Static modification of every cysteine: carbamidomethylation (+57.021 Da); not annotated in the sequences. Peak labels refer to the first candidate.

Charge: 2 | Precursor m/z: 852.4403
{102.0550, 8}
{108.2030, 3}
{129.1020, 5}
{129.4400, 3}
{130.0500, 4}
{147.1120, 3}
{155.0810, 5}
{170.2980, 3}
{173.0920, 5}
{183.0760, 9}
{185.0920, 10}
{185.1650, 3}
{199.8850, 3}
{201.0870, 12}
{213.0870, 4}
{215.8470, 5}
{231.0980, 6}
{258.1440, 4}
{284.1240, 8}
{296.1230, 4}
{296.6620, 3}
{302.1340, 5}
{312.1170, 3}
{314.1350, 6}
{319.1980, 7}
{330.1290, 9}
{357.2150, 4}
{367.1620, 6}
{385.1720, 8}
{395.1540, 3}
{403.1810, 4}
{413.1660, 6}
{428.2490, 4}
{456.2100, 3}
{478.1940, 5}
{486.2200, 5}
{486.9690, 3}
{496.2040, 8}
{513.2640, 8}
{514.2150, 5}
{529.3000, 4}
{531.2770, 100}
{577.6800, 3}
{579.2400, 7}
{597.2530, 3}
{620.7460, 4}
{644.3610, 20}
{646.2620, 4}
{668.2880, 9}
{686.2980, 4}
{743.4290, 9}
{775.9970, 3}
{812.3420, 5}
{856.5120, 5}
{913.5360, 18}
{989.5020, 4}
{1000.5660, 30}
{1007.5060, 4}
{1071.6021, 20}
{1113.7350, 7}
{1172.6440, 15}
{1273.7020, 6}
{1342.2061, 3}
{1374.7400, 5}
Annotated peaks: 147.1120 -> y1 +K, 319.1980 -> y3 +TA, 531.2770 -> y5 +PD, 644.3610 -> y6 +I, 743.4290 -> y7 +V, 856.5120 -> y8 +L, 913.5360 -> y9 +G, 1000.5660 -> y10 +S, 1071.6021 -> y11 +A, 1172.6440 -> y12 +T, 1273.7020 -> y13 +T, 1374.7400 -> y14 +T, 201.0870 -> b2 +EA, 330.1290 -> b3 +E, 129.1020 -> y1-H2O, 513.2640 -> y5-H2O, 183.0760 -> b2-H2O, 312.1170 -> b3-H2O, 413.1660 -> b4-H2O, 514.2150 -> b5-H2O, 686.2980 -> b7-H2O, 102.0550 -> a1, 173.0920 -> a2, 302.1340 -> a3, 185.0920 -> int(PD-CO), 213.0870 -> int(PD), 231.0980 -> int(ET), 258.1440 -> int(SGL), 296.1230 -> int(PDT-H2O), 314.1350 -> int(PDT), 357.2150 -> int(SGLV), 385.1720 -> int(PDTA), 403.1810 -> int(AETT)
First choice: EAETTTASGLVIPDTAK
Probability: 0.99
Other contenders: none in contention
Elemental formula: C72H122N18O29 | Calculated mass: 1702.8625 Da | Error: +2.1 ppm | Bonds covered: 13 of 16 | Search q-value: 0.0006 | From protein: Co-chaperonin GroES (groES, P9WPE5) | Residues: 19-35 | Protein's organism: Mycobacterium tuberculosis | Peptide ends: one end was not made by the enzyme | Residues the ladder does not order: E1-A2, P13-D14, T15-A16

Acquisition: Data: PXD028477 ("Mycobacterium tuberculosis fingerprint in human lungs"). Organisms in this study: Homo sapiens and Mycobacterium tuberculosis H37Rv. EBC lyophilised; 35 µg protein in 5% SDS, TCEP/chloroacetamide, S-Trap trypsin digestion; nanoLC C18 50 cm, 60 min gradient, Q Exactive HF-X DDA top12 HCD; Mascot search against human and M. tuberculosis H37Rv. The sample: material: exhaled breath condensate; extract: total protein, trypsin digest. Cleaved with trypsin. Spectrometer: Q Exactive HF-X.